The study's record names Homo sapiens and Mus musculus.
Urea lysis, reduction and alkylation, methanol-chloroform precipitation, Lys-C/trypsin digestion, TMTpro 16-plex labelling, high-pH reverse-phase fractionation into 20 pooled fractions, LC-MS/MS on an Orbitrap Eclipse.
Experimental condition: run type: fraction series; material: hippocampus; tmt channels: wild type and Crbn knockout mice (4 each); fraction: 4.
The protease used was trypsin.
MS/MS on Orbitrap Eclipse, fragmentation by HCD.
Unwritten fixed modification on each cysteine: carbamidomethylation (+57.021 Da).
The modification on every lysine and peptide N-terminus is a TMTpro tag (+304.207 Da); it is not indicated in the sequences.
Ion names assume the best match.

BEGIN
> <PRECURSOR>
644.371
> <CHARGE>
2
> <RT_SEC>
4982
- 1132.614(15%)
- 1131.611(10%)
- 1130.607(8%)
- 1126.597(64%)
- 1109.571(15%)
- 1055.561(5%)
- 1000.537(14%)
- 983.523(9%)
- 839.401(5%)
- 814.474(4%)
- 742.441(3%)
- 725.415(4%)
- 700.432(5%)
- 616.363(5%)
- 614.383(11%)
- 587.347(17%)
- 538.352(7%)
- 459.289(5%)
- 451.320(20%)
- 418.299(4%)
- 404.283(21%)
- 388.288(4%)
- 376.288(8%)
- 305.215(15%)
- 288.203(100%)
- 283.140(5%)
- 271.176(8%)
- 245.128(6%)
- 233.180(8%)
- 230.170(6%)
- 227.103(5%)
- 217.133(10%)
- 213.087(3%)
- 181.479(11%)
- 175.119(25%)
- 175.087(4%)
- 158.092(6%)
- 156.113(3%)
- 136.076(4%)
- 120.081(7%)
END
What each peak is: 175.119 (y1), 288.203 (y2), 459.289 (b2), 587.347 (b3), 700.432 (b4), 814.474 (b5), 1000.537 (b7), 158.092 (y1-17), 271.176 (y2-17), 305.215 (cleaved tag)
Rank 1: PGQLNADLR
Est. probability: 0.99
Modified residues: only the fixed ones | Cleavages seen: 6 of 8 | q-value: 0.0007